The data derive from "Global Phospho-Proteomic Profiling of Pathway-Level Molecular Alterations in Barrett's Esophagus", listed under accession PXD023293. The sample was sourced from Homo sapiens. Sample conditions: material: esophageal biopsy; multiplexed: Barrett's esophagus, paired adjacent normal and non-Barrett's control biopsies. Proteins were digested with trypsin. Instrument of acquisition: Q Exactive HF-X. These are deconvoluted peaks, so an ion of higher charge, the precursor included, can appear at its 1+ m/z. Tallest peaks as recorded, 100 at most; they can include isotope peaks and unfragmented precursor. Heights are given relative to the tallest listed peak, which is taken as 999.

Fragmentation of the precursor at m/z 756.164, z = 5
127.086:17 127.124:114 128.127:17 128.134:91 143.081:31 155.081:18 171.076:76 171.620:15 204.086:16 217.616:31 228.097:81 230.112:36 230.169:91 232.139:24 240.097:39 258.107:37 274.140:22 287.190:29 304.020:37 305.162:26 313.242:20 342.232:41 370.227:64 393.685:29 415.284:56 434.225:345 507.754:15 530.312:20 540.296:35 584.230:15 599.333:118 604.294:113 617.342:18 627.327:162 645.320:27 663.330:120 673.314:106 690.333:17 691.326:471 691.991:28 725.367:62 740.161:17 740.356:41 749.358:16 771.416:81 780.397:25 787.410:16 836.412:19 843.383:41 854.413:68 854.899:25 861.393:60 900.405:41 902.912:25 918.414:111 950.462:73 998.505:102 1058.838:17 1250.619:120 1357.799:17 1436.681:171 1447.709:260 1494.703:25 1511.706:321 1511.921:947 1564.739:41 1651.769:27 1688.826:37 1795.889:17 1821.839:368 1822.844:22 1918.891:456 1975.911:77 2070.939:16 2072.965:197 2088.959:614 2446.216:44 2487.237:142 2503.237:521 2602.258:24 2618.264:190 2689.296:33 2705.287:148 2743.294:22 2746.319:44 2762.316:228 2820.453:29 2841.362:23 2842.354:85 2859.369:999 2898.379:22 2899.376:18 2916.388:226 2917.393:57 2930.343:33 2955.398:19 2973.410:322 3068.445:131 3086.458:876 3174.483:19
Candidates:
#1 [TMT6plex]-GM[Oxidation]P[Oxidation]GSP[Oxidation]GGPGSDGK[TMT6plex]P[Oxidation]GPP[Oxidation]GSQGESGRP[Oxidation]GPP[Oxidation]GPSGPR	about even, 45%
#2 [TMT6plex]-GM[Oxidation]P[Oxidation]GSP[Oxidation]GGP[Oxidation]GSDGK[TMT6plex]PGPP[Oxidation]GSQGESGRP[Oxidation]GPP[Oxidation]GPSGPR	less likely, 15%
These differ only in where the modification sits.
Matched peaks, taking the likeliest candidate: 780.397 = y8 | 950.462 = y10 | 1250.619 = y13 | 690.333 = y14++ | 1436.681 = y15 | 1564.739 = y16 | 1651.769 = y17 | 854.899 = y18++ | 1821.839 = y19 | 1918.891 = y20 | 1975.911 = y21 | 2088.959 = y22 | 2446.216 = y23 | 2503.237 = y24 | 2618.264 = y25 | 2705.287 = y26 | 2762.316 = y27 | 2859.369 = y28 | 2916.388 = y29 | 2973.410 = y30 | 3086.458 = y31 | 287.190 = b1 | 434.225 = b2 | 604.294 = b4 | 691.326 = b5 | 861.393 = b7 | 918.414 = b8 | 1688.826 = b14 | 902.912 = y19-NH3++ | 2070.939 = y22-H2O | 2841.362 = y28-H2O | 2842.354 = y28-NH3 | 2898.379 = y29-H2O | 2955.398 = y30-H2O | 3068.445 = y31-H2O | 370.227 = b2-CH4SO | 540.296 = b4-CH4SO | 627.327 = b5-CH4SO | 673.314 = b5-H2O | 843.383 = b7-H2O | 854.413 = b8-CH4SO | 900.405 = b8-H2O | 663.330 = a5 | 127.086 = internal GP-CO | 143.081 = internal P[Oxidation]G-CO | 155.081 = internal GP | 171.076 = internal P[Oxidation]G | 228.097 = internal P[Oxidation]GG | 240.097 = internal P[Oxidation]GS-H2O | 258.107 = internal P[Oxidation]GS | 415.284 = internal GK[TMT6plex] | 530.312 = internal DGK[TMT6plex] | 617.342 = internal SDGK[TMT6plex] | 771.416 = internal PGSDGK[TMT6plex] | 230.169 = intact tag | 127.124 = tag reporter | 128.127 = tag reporter | 128.134 = tag reporter | 1822.844 = y19 isotope | 2899.376 = y29-H2O isotope | 2917.393 = y29 isotope